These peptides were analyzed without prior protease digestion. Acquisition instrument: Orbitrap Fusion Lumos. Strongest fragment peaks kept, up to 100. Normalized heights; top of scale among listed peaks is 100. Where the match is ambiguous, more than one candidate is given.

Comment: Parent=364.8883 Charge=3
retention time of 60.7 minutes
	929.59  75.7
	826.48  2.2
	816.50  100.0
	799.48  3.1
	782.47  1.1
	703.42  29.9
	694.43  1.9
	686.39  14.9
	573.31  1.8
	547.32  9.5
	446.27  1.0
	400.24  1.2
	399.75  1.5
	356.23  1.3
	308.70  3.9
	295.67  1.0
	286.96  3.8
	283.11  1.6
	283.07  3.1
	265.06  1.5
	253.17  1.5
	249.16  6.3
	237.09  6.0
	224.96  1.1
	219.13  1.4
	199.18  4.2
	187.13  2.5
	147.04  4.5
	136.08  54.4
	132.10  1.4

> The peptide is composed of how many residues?
Peptide length = 9 residues.

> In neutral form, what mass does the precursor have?
1091.643 Da, i.e. (m/z − 1.00728) × 3.

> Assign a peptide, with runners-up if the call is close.
1. YLIRTARSL, probability 0.99

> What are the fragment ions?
{"y7": 816.50, "y8": 929.59, "Imm-Y": 136.08, "y6": 703.42, "y6-NH3": 686.39, "y5": 547.32, "a2": 249.16, "y7-NH3": 799.48, "y7-H2O 2+": 399.75, "y2": 219.13, "y1": 132.10, "y7-NH3 2+": 400.24, "y4": 446.27}

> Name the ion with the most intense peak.
At m/z 816.50 the ion is y7, which denotes the last 7 residues (IRTARSL), charge 1+.